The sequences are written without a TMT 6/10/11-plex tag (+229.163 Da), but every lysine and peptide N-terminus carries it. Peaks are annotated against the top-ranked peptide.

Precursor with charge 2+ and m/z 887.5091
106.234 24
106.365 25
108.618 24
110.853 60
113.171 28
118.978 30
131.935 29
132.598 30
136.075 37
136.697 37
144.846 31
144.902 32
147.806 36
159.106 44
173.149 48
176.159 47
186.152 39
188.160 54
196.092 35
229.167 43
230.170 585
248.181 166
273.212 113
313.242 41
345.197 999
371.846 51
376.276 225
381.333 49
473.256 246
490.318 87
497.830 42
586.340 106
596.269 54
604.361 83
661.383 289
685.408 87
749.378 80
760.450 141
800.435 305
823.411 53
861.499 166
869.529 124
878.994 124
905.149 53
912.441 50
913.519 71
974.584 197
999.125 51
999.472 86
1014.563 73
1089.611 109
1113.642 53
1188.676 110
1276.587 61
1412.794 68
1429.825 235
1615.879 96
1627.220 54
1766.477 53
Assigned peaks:
230.170	tag ion
345.197	b1
376.276	y1
473.256	b2
490.318	y2
586.340	b3
604.361	y3
661.383	y4
685.408	b4
760.450	y5
800.435	b5
861.499	y6
878.994	parent-NH3++
913.519	b6
974.584	y7
1014.563	b7
1089.611	y8
1113.642	b8
1188.676	y9
1412.794	y11-NH3
1429.825	y11
Sequence: DQIVDLTVGNNK - 99%
Modified residues: only the fixed ones
Elemental formula: C71[13C]8H134N18[15N]2O25
Calculated mass: 1773.0038 Da
Mass error: -0.1 ppm
Intensity explained: 68%
Backbone bonds with an ion: 11 of 11
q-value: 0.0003
Protein: Keratin, type I cytoskeletal 9 (KRT9, P35527)
Protein's organism: Homo sapiens
Precursor neutral mass: 1773.004 Da
Residues whose order the peaks leave open: none

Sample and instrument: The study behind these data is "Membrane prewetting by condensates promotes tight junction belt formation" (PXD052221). The sample originates from Canis lupus familiaris. Protein digestion was performed with trypsin. The data come from Orbitrap Fusion Lumos.